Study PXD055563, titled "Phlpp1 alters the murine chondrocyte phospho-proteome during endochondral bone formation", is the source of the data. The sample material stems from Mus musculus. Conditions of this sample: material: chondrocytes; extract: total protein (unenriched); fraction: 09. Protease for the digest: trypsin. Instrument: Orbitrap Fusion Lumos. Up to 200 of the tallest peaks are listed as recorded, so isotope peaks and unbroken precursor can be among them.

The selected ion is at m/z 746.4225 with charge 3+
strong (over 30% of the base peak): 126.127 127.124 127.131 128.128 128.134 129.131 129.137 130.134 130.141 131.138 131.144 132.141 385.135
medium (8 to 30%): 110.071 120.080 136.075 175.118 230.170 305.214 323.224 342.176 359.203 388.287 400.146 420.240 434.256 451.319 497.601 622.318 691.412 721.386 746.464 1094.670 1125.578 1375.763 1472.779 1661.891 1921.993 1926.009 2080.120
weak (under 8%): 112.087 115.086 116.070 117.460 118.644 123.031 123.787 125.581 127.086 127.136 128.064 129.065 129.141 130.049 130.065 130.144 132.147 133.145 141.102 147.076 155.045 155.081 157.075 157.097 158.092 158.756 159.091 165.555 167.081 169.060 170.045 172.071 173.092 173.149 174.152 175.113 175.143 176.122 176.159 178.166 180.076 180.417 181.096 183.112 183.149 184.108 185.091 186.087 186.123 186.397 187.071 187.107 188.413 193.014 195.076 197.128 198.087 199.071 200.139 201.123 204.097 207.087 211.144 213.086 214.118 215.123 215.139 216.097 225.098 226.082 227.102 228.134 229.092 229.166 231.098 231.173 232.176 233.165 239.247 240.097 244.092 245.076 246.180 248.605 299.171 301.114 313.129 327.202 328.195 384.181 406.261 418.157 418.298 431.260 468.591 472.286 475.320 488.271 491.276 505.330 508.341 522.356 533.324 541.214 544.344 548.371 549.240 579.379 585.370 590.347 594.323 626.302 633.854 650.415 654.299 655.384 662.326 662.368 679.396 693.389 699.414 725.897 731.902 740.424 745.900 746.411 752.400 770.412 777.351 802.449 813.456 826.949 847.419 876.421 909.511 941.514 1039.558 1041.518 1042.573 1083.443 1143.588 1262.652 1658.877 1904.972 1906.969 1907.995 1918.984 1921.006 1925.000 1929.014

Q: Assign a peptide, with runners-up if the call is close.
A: [+304.2071]-DLEK[+304.2071]W[+15.9949]QNNLLPSR (strong, 90%)

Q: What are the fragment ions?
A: 175.118 y1+; 359.203 y3+; 472.286 y4+; 585.370 y5+; 699.414 y6+; 813.456 y7+; 941.514 y8+; 1143.588 y9+; 909.511 y12++; 420.240 b1+; 533.324 b2+; 662.368 b3+; 1094.670 b4+; 826.949 b8++; 158.092 y1-NH3+; 342.176 y3-NH3+; 228.134 y4-NH3++; 1125.578 y9-H2O+; 505.330 a2+; 740.424 p-H2O+++; 112.087 imm. R-NH3; 159.091 imm. W; 305.214 intact tag; 126.127 reporter ion; 127.124 reporter ion; 127.131 reporter ion; 127.136 reporter ion; 128.128 reporter ion; 128.134 reporter ion; 129.131 reporter ion; 129.137 reporter ion; 129.141 reporter ion; 130.134 reporter ion; 130.141 reporter ion; 130.144 reporter ion; 131.138 reporter ion; 131.144 reporter ion; 132.141 reporter ion; 132.147 reporter ion; 133.145 reporter ion; 176.122 y1+ isotope

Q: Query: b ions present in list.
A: b1, b2, b3, b4 and b8.